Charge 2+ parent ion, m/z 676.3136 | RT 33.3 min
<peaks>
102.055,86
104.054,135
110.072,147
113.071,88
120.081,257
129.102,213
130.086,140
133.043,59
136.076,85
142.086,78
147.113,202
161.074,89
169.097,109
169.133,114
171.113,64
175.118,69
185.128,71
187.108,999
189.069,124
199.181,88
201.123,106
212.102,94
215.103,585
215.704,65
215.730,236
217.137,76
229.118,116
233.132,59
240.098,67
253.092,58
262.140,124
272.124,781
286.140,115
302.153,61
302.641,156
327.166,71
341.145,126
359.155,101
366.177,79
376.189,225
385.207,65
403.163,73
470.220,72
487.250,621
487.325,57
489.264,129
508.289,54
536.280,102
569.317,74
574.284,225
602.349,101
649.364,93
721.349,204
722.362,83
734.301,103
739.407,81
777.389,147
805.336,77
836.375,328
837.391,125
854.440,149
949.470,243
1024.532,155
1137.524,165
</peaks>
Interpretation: DVGMLDFSPNEK, 0.99
PTMs: none
Organism: Echinococcus multilocularis
Order not shown by the fragments: D1-V2, P9-E11
Peaks accounted for:
| m/z | ion |
|---|---|
| 102.055 | immonium E |
| 104.054 | immonium M |
| 120.081 | immonium F |
| 129.102 | y1-H2O |
| 130.086 | y1-NH3 |
| 147.113 | y1 |
| 161.074 | int. GM-CO |
| 187.108 | a2 |
| 189.069 | int. GM |
| 201.123 | int. LD-CO |
| 212.102 | int. PN |
| 215.103 | b2 |
| 229.118 | int. LD |
| 272.124 | b3 |
| 302.153 | int. GML |
| 341.145 | int. PNE |
| 376.189 | int. LDF |
| 403.163 | b4 |
| 470.220 | y4-NH3 |
| 487.250 | y4 |
| 574.284 | y5 |
| 721.349 | y6 |
| 836.375 | y7 |
| 949.470 | y8 |
| 1137.524 | y10 |

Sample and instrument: Species sampled: Echinococcus multilocularis. Recorded for this sample: material: metacestode vesicle tissue; method: nanoLC C18, Q Exactive, data-dependent label-free. The digestion used trypsin. Ions fragmented via HCD.